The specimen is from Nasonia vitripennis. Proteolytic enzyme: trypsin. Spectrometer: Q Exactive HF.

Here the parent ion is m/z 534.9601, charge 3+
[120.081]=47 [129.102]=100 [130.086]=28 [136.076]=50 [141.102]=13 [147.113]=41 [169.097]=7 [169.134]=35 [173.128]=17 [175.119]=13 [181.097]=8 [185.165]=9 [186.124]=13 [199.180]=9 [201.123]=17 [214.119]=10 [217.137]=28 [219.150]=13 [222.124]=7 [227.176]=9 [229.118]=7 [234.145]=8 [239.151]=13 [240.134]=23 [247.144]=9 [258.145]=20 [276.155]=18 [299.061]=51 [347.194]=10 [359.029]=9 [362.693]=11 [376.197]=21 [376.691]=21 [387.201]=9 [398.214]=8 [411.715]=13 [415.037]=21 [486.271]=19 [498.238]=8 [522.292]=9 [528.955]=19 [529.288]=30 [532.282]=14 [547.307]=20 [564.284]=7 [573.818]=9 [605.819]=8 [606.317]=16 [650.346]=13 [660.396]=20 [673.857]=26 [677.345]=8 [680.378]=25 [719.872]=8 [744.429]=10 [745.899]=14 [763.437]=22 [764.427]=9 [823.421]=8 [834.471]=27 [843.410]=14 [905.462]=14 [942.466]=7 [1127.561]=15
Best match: QKFVEHALQFVEK (99%)
Chemical formula: C75H115N19O20
Calculated monoisotopic mass: 1601.8566 Da
Precursor mass error: +1.2 ppm
Cleavages seen: 8 of 12
Protein match: Chitinase (A0A7M7QHC3)
Protein positions: 1081-1093
Protein's organism: Nasonia vitripennis
Precursor neutral mass: 1601.858 Da
Stretches of unproven order: Q1-K2, F3-E5, F10-V11
Explained peaks: 129.102 -> y(1)-H2O; 120.081 -> b(2)-H2O++; 147.113 -> y(1); 529.288 -> prec-NH3+++; 130.086 -> y(1)-NH3; 834.471 -> y(7); 673.857 -> y(11)++; 240.134 -> b(2)-NH3; 763.437 -> y(6); 376.197 -> b(6)-H2O++; 376.691 -> b(6)-NH3++; 258.145 -> y(2)-H2O; 528.955 -> prec-H2O+++; 486.271 -> y(8)++; 276.155 -> y(2); 201.123 -> VE-CO internal; 606.317 -> b(10)-NH3++; 532.282 -> b(9)-H2O++; 411.715 -> b(7)-H2O++; 239.151 -> b(2)-H2O; 650.346 -> y(5); 219.150 -> FV-CO internal; 387.201 -> b(3)-NH3; 247.144 -> FV internal; 522.292 -> y(4); 719.872 -> b(12)-H2O++; 605.819 -> b(10)-H2O++; 229.118 -> VE internal